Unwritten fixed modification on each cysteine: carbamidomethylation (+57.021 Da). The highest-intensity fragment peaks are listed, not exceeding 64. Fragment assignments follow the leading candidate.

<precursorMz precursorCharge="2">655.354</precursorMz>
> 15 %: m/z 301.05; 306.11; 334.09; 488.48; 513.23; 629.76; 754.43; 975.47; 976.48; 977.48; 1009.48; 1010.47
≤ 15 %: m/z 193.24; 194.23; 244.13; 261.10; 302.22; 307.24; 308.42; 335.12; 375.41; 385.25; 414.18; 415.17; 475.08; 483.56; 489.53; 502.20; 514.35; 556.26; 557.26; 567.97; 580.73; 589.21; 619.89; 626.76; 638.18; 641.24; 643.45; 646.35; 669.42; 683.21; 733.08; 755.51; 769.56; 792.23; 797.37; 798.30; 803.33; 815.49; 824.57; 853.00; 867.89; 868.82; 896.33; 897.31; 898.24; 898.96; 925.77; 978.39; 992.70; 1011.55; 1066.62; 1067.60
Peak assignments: 1009.48 = b9+ | 301.05 = y3+ | 754.43 = y7+ | 1010.47 = b9+ M+1 | 513.23 = y5+ | 797.37 = b7+ | 755.51 = y7+ M+1 | 414.18 = y4+ | 556.26 = b5+ | 646.35 = prec-H2O++ | 641.24 = y6+ | 244.13 = y2+ | 896.33 = b8+ | 514.35 = y5+ M+1 | 669.42 = b6+ | 1066.62 = b10+ | 415.17 = y4+ M+1
Top candidate: SPELELQVLGPQ (99%)
Mods: none
Monoisotopic mass: 1308.6925 Da
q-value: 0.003
Organism: Mus musculus
Measured neutral mass: 1308.693 Da

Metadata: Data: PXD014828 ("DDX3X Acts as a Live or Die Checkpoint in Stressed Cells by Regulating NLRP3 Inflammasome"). The sample was prepared from Mus musculus. Conditions of this sample: material: bone marrow-derived macrophages; extract: antibody immunoprecipitate, in-gel trypsin/LysC digest. Proteins were digested with trypsin. Instrument | Q Exactive. Expect fragment mass errors of up to 0.5 m/z.